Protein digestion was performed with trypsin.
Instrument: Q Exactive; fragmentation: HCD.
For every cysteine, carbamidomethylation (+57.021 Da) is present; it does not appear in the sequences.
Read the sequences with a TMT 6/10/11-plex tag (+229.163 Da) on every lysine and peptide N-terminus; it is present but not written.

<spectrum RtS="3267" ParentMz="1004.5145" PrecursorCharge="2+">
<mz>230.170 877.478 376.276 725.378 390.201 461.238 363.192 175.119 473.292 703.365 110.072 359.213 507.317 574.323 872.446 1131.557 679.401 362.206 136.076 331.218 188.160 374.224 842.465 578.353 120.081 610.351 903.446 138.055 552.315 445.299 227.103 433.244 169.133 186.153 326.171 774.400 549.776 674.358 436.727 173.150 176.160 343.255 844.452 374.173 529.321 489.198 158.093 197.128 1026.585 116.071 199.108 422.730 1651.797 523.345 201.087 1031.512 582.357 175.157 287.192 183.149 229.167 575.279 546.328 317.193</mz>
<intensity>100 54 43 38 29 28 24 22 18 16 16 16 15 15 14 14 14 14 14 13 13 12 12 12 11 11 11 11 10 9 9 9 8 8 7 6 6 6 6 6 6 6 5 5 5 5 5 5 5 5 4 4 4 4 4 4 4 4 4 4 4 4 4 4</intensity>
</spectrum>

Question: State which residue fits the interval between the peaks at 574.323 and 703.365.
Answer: The peaks are 129.042 apart, matching glutamate (E) with residue mass 129.043.

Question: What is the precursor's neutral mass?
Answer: 2007.014 Da = 2 × (m/z − 1.00728).

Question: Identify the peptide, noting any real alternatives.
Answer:
#1 CAIEAELDPVEYTLR [very high]

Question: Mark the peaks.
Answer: 175.119 y1, 552.315 y4, 877.478 y7, 390.201 b1, 461.238 b2, 574.323 b3, 703.365 b4, 774.400 b5, 903.446 b6, 1131.557 b8, 158.093 y1-NH3, 362.206 a1, 433.244 a2, 546.328 a3, 326.171 int(LDP), 136.076 Imm-Y, 230.170 cleaved tag